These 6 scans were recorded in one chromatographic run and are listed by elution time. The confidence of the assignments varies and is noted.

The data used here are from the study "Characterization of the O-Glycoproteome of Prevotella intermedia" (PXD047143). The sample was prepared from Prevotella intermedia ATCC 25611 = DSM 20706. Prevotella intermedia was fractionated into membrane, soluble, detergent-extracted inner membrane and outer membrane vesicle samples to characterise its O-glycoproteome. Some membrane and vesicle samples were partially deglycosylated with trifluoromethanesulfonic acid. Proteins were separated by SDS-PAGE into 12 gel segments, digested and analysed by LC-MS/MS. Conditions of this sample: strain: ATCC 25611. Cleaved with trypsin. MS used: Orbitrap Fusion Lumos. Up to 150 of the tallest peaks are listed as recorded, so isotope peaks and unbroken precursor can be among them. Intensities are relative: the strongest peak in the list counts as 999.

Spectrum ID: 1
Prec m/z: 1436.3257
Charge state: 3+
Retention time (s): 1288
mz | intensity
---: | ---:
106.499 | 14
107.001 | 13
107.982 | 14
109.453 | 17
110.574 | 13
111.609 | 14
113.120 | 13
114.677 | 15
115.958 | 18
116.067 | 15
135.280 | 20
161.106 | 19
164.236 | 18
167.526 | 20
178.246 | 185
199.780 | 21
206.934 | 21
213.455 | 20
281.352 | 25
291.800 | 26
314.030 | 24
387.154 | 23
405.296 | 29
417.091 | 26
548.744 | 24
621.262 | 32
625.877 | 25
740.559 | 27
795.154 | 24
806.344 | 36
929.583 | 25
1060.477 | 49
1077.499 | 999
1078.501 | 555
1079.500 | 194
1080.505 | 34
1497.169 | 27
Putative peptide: unassigned

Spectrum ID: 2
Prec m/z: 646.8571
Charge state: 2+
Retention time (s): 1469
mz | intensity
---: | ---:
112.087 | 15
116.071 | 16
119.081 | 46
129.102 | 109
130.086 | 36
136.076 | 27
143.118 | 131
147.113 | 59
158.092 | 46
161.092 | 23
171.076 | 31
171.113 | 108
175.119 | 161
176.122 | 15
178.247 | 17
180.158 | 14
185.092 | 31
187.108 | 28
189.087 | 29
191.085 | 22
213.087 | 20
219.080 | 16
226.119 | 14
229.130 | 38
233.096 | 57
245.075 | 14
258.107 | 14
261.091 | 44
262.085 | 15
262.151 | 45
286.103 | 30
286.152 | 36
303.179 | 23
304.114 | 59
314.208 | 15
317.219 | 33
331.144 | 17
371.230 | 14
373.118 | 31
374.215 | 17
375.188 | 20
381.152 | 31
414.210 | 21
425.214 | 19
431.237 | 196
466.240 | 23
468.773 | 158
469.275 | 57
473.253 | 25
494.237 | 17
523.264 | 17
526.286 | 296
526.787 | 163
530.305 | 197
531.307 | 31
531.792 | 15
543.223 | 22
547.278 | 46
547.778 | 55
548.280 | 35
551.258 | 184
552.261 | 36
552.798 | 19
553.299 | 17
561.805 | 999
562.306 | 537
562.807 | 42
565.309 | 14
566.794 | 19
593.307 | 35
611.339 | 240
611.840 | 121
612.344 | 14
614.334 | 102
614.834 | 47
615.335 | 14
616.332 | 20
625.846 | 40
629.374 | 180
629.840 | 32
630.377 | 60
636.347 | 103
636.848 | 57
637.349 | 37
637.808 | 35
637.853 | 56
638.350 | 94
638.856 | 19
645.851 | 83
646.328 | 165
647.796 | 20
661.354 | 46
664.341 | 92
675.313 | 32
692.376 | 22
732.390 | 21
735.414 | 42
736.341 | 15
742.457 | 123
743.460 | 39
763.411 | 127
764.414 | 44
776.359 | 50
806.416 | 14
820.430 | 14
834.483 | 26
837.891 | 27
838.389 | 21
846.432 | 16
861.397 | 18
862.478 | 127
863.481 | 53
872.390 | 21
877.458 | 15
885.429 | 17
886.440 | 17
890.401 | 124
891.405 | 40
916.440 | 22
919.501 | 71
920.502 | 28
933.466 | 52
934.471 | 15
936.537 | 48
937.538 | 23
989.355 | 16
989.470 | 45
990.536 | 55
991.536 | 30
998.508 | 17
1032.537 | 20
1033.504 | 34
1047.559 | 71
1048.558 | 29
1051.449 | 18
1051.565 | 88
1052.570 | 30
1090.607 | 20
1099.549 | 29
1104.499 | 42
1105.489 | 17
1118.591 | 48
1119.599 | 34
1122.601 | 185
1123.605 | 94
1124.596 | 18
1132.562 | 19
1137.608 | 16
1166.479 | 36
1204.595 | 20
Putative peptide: AVADH(+57.02)IVVGAGAR, medium
Explained peaks:
112.087	immonium R-NH3
143.118	a2
158.092	y1-NH3
171.113	b2
175.119	y1
176.122	y1 13C
229.130	y2-NH3
286.152	y3-NH3
303.179	y3
374.215	y4
381.152	int. ADH(+57.02)
414.210	y5-NH3
431.237	y5
468.773	y9²⁺
469.275	y9²⁺ 13C
494.237	int. ADH(+57.02)I
523.264	a5
526.286	y10²⁺
526.787	y10²⁺ 13C
530.305	y6
531.307	y6 13C
551.258	b5
552.261	b5 13C
552.798	y11-H2O²⁺
553.299	y11-H2O²⁺ 13C
561.805	y11²⁺
562.306	y11²⁺ 13C
562.807	y11²⁺ 13C2
611.339	y12²⁺
611.840	y12²⁺ 13C
612.344	y12²⁺ 13C2
629.374	y7
630.377	y7 13C
636.347	a6
637.349	a6 13C
638.350	p-NH3²⁺
638.856	p-NH3²⁺ 13C
664.341	b6
735.414	a7
742.457	y8
743.460	y8 13C
763.411	b7
764.414	b7 13C
834.483	a8
862.478	b8
863.481	b8 13C
919.501	b9
920.502	b9 13C
936.537	y9
937.538	y9 13C
990.536	b10
991.536	b10 13C
1047.559	b11
1048.558	b11 13C
1051.565	y10
1052.570	y10 13C
1090.607	a12
1118.591	b12
1119.599	b12 13C
1122.601	y11
1123.605	y11 13C

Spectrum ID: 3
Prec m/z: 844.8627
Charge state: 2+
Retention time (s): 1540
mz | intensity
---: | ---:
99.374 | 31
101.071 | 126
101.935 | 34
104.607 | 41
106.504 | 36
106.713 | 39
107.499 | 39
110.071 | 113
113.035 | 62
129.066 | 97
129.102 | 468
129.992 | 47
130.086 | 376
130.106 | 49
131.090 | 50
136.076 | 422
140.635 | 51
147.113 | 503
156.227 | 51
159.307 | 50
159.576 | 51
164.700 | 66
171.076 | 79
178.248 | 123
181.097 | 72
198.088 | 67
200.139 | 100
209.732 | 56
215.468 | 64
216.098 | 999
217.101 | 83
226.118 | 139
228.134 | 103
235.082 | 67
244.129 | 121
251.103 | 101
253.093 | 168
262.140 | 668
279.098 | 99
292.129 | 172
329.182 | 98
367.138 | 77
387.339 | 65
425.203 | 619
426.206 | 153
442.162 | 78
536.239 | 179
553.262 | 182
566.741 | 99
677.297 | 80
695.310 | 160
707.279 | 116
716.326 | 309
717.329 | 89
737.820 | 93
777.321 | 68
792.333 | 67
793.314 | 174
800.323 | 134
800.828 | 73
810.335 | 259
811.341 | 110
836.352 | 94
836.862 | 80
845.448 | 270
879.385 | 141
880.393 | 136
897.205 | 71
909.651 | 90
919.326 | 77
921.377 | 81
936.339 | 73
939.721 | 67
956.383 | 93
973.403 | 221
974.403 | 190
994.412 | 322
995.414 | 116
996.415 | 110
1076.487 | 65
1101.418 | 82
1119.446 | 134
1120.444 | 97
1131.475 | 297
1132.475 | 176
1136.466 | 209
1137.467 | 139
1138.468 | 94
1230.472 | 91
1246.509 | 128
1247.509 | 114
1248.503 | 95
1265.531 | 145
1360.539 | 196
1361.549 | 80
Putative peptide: TNLNN(+0.98)HDYYQYDK, fairly high / TNLN(+0.98)NHDYYQYDK, very low
Localization is not certain.
Theoretical neutral mass: 1687.7114 Da
Error: -0.3 ppm
Backbone bonds with an ion: 11 of 12
Explained peaks (best match):
101.071	immonium Q
110.071	immonium H
129.102	y1-H2O
130.086	y1-NH3
130.106	y1-H2O 13C
131.090	y1-NH3 13C
136.076	immonium Y
147.113	y1
198.088	b2-H2O
200.139	int. NL-CO
216.098	b2
217.101	b2 13C
228.134	int. NL
244.129	y2-H2O
251.103	int. DY-CO
253.093	int. N(+0.98)H
262.140	y2
279.098	int. DY
292.129	int. YQ
329.182	b3
367.138	int. NN(+0.98)H
425.203	y3
426.206	y3 13C
442.162	int. DYY
536.239	y4-NH3
553.262	y4
677.297	b6-H2O
695.310	b6
716.326	y5
717.329	y5 13C
792.333	b7-H2O
793.314	b7-NH3
810.335	b7
811.341	b7 13C
836.352	p-NH3²⁺
879.385	y6
880.393	y6 13C
956.383	b8-NH3
973.403	b8
974.403	b8 13C
994.412	y7
995.414	y7 13C
996.415	y7 13C2
1119.446	b9-NH3
1120.444	b9-NH3 13C
1131.475	y8
1132.475	y8 13C
1136.466	b9
1137.467	b9 13C
1138.468	b9 13C2
1246.509	y9
1247.509	y9 13C
1248.503	y9 13C2
1360.539	y10
1361.549	y10 13C

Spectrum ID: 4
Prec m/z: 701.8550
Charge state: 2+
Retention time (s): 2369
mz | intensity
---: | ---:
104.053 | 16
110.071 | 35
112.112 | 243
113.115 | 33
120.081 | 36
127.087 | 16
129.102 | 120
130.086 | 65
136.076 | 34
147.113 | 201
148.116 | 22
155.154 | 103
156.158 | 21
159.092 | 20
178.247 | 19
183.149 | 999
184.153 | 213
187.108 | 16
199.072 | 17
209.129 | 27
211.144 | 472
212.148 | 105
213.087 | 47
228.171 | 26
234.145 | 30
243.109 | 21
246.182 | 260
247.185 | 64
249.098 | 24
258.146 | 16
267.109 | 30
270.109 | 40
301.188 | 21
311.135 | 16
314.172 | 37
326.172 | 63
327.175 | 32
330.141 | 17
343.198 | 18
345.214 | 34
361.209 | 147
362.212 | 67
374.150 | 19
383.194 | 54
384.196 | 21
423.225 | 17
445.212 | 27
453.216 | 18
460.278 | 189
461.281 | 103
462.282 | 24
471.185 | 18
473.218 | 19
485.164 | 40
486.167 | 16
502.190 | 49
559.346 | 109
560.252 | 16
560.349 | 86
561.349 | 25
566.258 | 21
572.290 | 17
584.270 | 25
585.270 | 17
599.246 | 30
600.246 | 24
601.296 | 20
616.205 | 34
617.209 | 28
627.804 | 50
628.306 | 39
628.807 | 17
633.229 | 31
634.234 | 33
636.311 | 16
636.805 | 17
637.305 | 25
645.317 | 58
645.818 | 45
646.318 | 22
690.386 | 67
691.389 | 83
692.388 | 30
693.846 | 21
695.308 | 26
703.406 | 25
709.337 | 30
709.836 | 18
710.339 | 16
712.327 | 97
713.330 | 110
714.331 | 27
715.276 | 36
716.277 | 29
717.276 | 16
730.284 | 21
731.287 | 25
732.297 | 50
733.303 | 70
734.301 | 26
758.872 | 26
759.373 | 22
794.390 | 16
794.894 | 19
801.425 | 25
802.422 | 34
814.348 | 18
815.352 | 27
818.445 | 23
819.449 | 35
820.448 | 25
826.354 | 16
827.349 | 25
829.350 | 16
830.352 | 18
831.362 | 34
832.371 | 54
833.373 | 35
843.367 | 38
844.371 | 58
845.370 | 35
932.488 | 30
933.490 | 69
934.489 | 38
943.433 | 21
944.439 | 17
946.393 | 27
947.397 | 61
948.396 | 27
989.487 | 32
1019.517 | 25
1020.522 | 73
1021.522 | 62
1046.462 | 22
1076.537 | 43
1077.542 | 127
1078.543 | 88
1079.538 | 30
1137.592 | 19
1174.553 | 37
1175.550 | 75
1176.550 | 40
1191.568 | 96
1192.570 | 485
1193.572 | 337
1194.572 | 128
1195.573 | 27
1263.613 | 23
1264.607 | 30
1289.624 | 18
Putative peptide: no reliable match

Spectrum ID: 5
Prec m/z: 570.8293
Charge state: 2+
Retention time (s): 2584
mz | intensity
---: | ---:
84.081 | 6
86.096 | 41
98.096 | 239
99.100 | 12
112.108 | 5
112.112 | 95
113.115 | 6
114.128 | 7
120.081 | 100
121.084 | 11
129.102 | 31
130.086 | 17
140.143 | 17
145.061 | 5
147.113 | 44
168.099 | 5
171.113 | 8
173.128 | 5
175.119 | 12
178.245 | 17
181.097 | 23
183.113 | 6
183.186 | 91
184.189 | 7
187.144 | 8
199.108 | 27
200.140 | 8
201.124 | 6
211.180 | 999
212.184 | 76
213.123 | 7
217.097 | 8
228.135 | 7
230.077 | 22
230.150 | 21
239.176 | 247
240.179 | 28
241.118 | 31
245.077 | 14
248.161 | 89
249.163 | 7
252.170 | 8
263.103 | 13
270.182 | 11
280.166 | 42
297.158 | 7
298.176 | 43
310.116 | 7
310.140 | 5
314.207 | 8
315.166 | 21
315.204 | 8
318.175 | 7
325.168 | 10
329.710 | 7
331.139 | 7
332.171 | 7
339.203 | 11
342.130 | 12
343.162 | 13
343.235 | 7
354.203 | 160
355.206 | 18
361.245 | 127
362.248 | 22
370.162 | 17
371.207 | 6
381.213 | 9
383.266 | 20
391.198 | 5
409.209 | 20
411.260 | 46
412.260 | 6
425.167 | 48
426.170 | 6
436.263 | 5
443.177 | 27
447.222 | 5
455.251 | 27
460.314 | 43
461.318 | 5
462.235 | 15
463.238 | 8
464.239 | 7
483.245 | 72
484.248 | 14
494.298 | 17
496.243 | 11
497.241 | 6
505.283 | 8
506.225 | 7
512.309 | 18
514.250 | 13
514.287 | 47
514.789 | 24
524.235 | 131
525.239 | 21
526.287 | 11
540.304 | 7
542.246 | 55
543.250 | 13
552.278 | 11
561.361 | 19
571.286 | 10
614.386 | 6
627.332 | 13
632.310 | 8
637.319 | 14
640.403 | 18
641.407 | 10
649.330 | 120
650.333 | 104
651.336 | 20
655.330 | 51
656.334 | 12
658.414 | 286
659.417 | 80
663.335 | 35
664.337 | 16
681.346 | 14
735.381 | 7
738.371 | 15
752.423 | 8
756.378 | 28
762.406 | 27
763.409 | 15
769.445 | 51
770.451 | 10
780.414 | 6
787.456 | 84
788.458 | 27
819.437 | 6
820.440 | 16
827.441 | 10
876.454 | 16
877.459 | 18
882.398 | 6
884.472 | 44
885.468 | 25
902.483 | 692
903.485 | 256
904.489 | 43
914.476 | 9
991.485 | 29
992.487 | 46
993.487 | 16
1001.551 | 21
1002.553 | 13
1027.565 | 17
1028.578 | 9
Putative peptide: (+26.02)-IVDEPTVLTK, medium
Explained peaks:
84.081	immonium K-NH3
86.096	immonium L/I
112.112	a1
113.115	a1 13C
129.102	y1-H2O
130.086	y1-NH3
147.113	y1
171.113	int. PT-CO
173.128	int. TV-CO
181.097	int. PT-H2O
183.113	int. TV-H2O
199.108	int. PT
201.124	int. TV
211.180	a2
212.184	a2 13C
230.150	y2-H2O
239.176	b2
240.179	b2 13C
245.077	int. DE
248.161	y2
249.163	y2 13C
280.166	int. PTV-H2O
298.176	int. PTV
314.207	int. TVL
329.710	y6²⁺
342.130	int. DEP
343.235	y3-H2O
354.203	b3
355.206	b3 13C
361.245	y3
362.248	y3 13C
411.260	int. PTVL
412.260	int. PTVL 13C
443.177	int. DEPT
455.251	a4
460.314	y4
461.318	y4 13C
483.245	b4
484.248	b4 13C
512.309	int. PTVLT
561.361	y5
640.403	y6-H2O
641.407	y6-H2O 13C
658.414	y6
659.417	y6 13C
663.335	b6-H2O
664.337	b6-H2O 13C
681.346	b6
752.423	a7
762.406	b7-H2O
763.409	b7-H2O 13C
769.445	y7-H2O
770.451	y7-H2O 13C
780.414	b7
787.456	y7
788.458	y7 13C
884.472	y8-H2O
885.468	y8-H2O 13C
902.483	y8
903.485	y8 13C
904.489	y8 13C2
1001.551	y9
1002.553	y9 13C

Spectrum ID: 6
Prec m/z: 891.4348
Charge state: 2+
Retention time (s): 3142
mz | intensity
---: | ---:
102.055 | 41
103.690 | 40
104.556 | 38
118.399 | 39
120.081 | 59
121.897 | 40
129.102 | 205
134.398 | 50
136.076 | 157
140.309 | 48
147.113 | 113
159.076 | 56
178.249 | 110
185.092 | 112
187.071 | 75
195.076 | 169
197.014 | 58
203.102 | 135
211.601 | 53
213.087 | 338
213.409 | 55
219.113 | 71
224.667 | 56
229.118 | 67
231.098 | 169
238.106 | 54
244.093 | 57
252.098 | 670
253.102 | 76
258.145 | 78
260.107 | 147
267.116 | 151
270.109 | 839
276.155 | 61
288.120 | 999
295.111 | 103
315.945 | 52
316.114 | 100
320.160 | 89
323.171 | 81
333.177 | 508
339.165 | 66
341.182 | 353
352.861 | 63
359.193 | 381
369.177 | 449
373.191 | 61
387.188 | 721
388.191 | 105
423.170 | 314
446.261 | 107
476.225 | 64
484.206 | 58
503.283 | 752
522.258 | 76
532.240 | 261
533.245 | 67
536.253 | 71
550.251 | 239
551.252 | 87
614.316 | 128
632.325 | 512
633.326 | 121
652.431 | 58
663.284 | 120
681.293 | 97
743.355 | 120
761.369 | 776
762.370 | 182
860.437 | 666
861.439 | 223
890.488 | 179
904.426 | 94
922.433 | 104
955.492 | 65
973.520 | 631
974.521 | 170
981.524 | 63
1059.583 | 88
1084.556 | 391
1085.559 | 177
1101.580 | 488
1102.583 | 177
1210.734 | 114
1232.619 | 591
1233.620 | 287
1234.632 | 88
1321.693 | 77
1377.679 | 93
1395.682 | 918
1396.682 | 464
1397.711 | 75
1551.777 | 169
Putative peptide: (+42.01)-STGVYMQLVEEGIGEK, medium
Explained peaks:
102.055	a1
129.102	y1-H2O
136.076	immonium Y
147.113	y1
159.076	int. TG
187.071	int. EG
203.102	a2
213.087	b2-H2O
229.118	int. VE
231.098	b2
258.145	y2-H2O
260.107	int. MQ
267.116	int. YM-CO
270.109	b3-H2O
276.155	y2
288.120	b3
295.111	int. YM
316.114	int. EEG
320.160	int. GVY
333.177	y3
359.193	a4
369.177	b4-H2O
373.191	int. MQL
387.188	b4
388.191	b4 13C
423.170	int. YMQ
446.261	y4
503.283	y5
522.258	a5
532.240	b5-H2O
533.245	b5-H2O 13C
536.253	int. YMQL
550.251	b5
551.252	b5 13C
614.316	y6-H2O
632.325	y6
633.326	y6 13C
663.284	b6-H2O
681.293	b6
743.355	y7-H2O
761.369	y7
762.370	y7 13C
860.437	y8
861.439	y8 13C
904.426	b8-H2O
922.433	b8
973.520	y9
974.521	y9 13C
1084.556	y10-NH3
1085.559	y10-NH3 13C
1101.580	y10
1102.583	y10 13C
1232.619	y11
1233.620	y11 13C
1234.632	y11 13C2
1377.679	y12-H2O
1395.682	y12
1396.682	y12 13C
1551.777	y14